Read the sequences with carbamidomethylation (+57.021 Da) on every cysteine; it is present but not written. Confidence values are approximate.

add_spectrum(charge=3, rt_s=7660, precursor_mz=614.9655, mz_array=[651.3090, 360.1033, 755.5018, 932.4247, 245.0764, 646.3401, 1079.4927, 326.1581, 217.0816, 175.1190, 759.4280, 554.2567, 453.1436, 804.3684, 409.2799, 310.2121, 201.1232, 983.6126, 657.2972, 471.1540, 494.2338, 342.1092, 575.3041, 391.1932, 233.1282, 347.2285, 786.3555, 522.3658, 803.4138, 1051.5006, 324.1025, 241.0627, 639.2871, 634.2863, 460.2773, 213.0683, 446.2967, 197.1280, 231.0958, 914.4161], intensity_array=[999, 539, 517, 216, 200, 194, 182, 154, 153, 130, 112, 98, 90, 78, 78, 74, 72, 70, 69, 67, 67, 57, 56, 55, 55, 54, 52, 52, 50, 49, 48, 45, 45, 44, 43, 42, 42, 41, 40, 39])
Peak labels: 175.1190: y1 +R, 391.1932: y3 +TD, 554.2567: y4 +Y, 651.3090: y5 +P, 326.1581: y5(2+), 494.2338: b4, 657.2972: b5 +Y, 804.3684: b6 +F, 932.4247: b7 +Q, 1079.4927: b8 +F, 634.2863: y5-NH3, 639.2871: b5-H2O, 786.3555: b6-H2O, 914.4161: b7-H2O, 1051.5006: a8, 217.0816: int(TD)
Ranking:
- ENLHYFQFIPYTDR (prob. 0.99)
Modified residues: none | Elemental formula: C87H119N21O24 | Theoretical neutral mass: 1841.8737 Da | From protein: NADH-quinone oxidoreductase subunit C/D 2 (nuoC2, O67335) | Position in protein: 244-257 | Organism: Aquifex aeolicus | Measured neutral mass: 1841.875 Da | Cleavage: one end was not made by the enzyme | Residues whose order the peaks leave open: E1-H4, T12-D13

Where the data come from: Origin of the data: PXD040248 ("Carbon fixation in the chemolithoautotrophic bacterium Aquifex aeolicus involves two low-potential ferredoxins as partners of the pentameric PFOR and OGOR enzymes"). The sample analysed here came from Aquifex aeolicus. Sample conditions: strain: VF5; material: cells; medium: SME mineral medium with thiosulfate under H2/CO2; time: late exponential phase; extract: total protein extract (5% SDS), S-Trap digestion. The protein sample was treated with trypsin for digestion. Instrument = Q Exactive; fragmentation = HCD.